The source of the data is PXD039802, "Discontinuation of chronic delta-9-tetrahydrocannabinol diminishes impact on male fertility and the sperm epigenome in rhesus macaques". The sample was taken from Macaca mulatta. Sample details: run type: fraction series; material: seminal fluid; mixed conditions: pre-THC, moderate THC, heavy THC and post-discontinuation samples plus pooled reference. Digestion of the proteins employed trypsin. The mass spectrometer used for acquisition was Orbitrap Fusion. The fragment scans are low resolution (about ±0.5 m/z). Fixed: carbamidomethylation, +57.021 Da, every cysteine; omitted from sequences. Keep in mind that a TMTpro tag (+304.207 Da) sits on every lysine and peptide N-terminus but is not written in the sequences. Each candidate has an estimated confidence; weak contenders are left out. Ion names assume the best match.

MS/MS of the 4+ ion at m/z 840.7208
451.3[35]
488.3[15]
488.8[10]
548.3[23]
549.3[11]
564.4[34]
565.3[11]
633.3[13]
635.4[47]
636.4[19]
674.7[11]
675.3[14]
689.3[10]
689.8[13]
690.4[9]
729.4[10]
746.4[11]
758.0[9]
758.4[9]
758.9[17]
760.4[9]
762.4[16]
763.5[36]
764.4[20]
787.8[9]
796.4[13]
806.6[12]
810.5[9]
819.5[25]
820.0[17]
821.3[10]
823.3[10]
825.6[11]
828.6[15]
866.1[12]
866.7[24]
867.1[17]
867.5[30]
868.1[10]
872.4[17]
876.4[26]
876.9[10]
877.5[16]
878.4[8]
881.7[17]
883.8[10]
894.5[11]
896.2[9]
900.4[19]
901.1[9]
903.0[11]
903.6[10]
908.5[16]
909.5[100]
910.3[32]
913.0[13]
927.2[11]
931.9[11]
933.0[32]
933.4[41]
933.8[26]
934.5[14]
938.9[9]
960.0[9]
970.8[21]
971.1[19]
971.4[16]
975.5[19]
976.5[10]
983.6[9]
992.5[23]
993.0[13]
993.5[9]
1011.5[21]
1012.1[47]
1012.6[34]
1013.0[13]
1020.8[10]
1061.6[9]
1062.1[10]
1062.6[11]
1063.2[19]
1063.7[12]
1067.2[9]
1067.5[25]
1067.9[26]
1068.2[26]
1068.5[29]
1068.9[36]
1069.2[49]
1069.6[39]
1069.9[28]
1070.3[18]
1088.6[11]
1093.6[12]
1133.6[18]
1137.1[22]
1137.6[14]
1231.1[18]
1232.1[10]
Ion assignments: 635.4: y3 | 763.5: y4 | 451.3: y1 | 564.4: y2 | 933.0: b19(3+) | 876.4: b5 | 1011.5: y12(2+) | 764.4: y4 13C | 975.5: b6 | 636.4: y3 13C | 900.4: y5 | 762.4: b4 | 633.3: b3 | 565.3: y2 13C | 1088.6: b7 | 976.5: b6 13C
Best match: TNLENVLSYPKDFACVHQALK
Match probability: 99%
Modifications: only the fixed ones
Formula: C133[13C]21H246N32[15N]6O42S
Share of listed intensity explained: 20%
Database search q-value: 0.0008
Neutral mass: 3358.854 Da
Order not fixed by the main ion series: T1-L3, S8-Y9, P10-V16